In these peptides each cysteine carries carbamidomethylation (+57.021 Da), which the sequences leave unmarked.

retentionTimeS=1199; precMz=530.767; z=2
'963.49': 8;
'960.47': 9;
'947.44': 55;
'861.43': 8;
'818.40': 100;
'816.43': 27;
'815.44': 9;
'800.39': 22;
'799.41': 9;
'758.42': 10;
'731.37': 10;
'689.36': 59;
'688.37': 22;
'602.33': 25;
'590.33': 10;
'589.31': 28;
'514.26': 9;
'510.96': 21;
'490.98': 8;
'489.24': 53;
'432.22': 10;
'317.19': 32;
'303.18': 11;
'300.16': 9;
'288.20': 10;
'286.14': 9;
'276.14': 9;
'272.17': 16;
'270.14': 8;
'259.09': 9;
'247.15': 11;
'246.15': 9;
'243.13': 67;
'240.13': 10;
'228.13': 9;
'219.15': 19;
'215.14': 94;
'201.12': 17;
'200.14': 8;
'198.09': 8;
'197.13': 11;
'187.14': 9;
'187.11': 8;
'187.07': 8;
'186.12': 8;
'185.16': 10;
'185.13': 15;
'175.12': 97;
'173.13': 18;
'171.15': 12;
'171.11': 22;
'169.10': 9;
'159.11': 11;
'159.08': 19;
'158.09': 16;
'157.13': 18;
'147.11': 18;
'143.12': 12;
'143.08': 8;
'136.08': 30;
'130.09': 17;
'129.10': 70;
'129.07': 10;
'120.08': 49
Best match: IESELGDAAR - 99%
PTMs: none | Matched intensity: 48% | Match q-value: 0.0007 | Observed mass: 1059.519 Da | Residues the ladder does not order: none
Fragment ions:
- 818.40: y8
- 175.12: y1
- 215.14: a2
- 243.13: b2
- 947.44: y9
- 489.24: y5
- 317.19: y3
- 602.33: y6
- 171.11: internal-LG
- 800.39: y8-H2O
- 159.08: internal-DA-CO
- 158.09: y1-NH3
- 143.12: internal-LG-CO
- 432.22: y4
- 731.37: y7
- 246.15: y2
- 187.07: internal-DA
- 143.08: internal-AA

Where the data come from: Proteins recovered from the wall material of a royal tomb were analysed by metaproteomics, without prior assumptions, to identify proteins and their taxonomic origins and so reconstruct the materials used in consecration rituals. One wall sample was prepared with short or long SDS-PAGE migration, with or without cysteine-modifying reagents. Conditions of this sample: material: tomb wall material. Proteins were digested with trypsin. Spectrometer: Orbitrap Exploris 480.